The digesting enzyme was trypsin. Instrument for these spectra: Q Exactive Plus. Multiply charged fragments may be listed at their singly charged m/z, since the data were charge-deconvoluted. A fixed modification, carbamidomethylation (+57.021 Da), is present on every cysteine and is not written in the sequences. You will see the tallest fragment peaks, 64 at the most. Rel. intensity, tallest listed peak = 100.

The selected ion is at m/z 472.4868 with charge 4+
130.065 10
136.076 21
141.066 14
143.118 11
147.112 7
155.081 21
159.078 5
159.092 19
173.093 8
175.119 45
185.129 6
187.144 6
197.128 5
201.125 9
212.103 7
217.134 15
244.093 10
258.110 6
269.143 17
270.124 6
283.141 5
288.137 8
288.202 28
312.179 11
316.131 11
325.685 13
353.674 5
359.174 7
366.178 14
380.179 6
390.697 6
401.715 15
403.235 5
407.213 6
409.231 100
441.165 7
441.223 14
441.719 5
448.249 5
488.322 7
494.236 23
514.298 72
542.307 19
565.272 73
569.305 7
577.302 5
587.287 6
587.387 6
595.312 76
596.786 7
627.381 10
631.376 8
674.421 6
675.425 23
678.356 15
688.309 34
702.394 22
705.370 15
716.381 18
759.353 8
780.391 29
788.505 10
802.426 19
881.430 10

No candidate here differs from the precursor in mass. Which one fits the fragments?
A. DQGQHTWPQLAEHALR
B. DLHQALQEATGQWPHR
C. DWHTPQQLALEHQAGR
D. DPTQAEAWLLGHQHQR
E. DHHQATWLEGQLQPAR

Choose B, DLHQALQEATGQWPHR.

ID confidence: 99%
Assignments: 141.066 internal TG-H2O, 155.081 internal AT-H2O, 159.078 internal TG, 159.092 immonium W, 173.093 internal AT, 175.119 y1, 185.129 internal AL, 201.125 a2, 258.110 internal QE, 283.141 b5(2+), 312.179 y2, 353.674 y5-NH3(2+), 366.178 b3, 390.697 y6(2+), 409.231 y3, 441.223 y7(2+), 494.236 b4, 565.272 b5, 577.302 y4-H2O, 595.312 y4, 678.356 b6, 780.391 y6, 881.430 y7